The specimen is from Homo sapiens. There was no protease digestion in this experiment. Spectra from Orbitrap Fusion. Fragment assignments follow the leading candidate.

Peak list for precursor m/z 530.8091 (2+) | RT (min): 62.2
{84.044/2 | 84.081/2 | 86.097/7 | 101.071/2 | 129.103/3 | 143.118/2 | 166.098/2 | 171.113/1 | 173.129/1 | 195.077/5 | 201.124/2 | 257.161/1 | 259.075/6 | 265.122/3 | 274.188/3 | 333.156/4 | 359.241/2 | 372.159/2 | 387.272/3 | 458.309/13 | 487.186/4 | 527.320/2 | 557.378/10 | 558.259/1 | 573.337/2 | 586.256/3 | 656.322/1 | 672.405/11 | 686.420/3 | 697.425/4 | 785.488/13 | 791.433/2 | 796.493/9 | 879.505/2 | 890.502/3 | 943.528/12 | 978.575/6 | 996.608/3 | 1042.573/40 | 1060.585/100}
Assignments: 84.044 -> immonium E-H2O; 84.081 -> immonium K-NH3; 86.097 -> immonium L/I; 143.118 -> a2; 171.113 -> b2; 201.124 -> y2-CH4SO; 265.122 -> y2; 527.320 -> b5; 697.425 -> b7; 791.433 -> y7; 796.493 -> b8; 890.502 -> y8; 943.528 -> b9
Sequences that fit: {"GLVKEGLVM[Oxidation]V": "firm, 99%"}
Mods: oxidation on M9; Monoisotopic mass: 1059.5998 Da; Intensity explained: 17%; Backbone bonds with an ion: 6 of 9; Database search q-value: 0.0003; Protein: Staphylococcal nuclease domain-containing protein 1 (SND1, Q7KZF4); Position in protein: 854-863; Taxon: Homo sapiens; Precursor neutral mass: 1059.604 Da; Order not shown by the fragments: G1-L2, K4-E5, G6-L7
Likely also present: QM[Oxidation]LDVAIRV, charge 2, m/z 530.80; its peaks: 274.188 -> y2; 387.272 -> y3; 458.309 -> y4; 557.378 -> y5; 672.405 -> y6; 785.488 -> y7